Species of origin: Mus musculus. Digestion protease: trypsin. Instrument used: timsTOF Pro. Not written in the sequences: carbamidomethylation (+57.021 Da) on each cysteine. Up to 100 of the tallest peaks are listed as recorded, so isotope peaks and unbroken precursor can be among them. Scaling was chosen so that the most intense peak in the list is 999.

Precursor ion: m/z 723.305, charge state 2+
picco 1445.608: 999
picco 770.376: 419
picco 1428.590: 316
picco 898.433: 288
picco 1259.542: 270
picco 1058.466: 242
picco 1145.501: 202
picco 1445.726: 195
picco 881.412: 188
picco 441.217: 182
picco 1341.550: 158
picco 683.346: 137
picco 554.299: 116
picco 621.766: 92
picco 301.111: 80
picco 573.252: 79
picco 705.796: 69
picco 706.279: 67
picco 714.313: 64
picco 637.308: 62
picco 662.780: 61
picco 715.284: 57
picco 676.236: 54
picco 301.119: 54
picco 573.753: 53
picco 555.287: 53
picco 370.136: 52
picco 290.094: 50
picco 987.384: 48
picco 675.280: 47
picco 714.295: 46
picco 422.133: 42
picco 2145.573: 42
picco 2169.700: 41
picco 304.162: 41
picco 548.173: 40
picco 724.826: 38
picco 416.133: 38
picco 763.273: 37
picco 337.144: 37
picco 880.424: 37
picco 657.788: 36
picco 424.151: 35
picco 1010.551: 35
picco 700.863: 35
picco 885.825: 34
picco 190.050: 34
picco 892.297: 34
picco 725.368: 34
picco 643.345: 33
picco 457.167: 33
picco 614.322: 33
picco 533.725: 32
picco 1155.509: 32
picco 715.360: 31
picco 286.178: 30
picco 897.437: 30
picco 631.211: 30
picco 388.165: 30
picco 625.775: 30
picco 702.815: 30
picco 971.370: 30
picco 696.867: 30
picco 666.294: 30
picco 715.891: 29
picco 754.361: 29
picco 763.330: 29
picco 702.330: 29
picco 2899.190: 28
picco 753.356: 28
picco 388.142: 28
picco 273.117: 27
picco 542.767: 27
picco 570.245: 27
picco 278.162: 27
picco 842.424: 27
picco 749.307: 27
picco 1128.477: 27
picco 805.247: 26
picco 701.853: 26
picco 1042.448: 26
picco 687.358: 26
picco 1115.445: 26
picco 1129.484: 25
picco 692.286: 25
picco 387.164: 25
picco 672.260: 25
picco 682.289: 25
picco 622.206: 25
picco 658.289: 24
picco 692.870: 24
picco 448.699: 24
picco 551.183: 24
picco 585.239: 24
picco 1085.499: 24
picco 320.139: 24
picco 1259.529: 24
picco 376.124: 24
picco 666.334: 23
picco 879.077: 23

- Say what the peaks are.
  304.162 is y(2) +ER, 441.217 is y(3) +H, 554.299 is y(4) +L, 683.346 is y(5) +E, 770.376 is y(6) +S, 898.433 is y(7) +Q, 1058.466 is y(8) +C, 1145.501 is y(9) +S, 573.252 is y(9)^2+, 1259.542 is y(10) +N, 301.111 is b(3) +DAN, 388.142 is b(4) +S, 548.173 is b(5) +C, 676.236 is b(6) +Q, 763.273 is b(7) +S, 892.297 is b(8) +E, 753.356 is y(6)-NH3, 880.424 is y(7)-H2O, 881.412 is y(7)-NH3, 1128.477 is y(9)-NH3, 621.766 is y(10)-NH3^2+, 370.136 is b(4)-H2O, 987.384 is b(9)-H2O, 273.117 is a(3), 714.295 is prec-H2O^2+, 1445.608 is prec, 573.753 is y(9)^2+ isotope, 1129.484 is y(9)-NH3 isotope

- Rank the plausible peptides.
  DANSCQSELHER - firm